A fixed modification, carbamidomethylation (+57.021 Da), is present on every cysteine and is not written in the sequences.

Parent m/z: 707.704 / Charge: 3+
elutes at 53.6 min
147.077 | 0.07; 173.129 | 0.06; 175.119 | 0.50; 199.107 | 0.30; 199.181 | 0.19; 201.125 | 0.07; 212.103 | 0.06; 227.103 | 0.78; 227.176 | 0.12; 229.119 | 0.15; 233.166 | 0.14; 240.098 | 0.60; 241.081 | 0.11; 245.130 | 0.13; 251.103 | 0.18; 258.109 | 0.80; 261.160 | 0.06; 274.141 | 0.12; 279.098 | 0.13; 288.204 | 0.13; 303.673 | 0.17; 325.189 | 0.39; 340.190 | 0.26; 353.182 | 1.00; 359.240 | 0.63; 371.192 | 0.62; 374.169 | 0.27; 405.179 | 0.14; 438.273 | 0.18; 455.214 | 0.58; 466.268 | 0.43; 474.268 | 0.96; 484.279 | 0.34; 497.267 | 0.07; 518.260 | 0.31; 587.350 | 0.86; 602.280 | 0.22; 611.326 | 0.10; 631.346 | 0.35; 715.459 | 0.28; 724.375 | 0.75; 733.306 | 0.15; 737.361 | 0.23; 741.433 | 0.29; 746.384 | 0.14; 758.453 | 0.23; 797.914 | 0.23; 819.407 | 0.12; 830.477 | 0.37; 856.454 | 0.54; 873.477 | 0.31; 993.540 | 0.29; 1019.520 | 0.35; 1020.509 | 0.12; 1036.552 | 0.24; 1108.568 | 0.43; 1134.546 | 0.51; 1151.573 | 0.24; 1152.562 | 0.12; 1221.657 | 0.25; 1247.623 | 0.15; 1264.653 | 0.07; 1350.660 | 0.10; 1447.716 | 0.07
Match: no confident match
Neutral mass: 2120.090 Da

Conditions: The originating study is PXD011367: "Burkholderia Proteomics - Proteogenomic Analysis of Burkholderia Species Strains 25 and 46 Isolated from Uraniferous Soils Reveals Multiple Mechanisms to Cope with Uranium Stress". Species sampled: Burkholderia sp. H5.7(2011). Recorded for this sample: strain: SRS-46; genome: SAMN08567954; material: cells; treatment: untreated (no uranium); dose: 0 µM uranium; time: 1 day; medium: 4 M medium with 0.04% yeast extract. The protease used was trypsin. Data acquired on Q Exactive.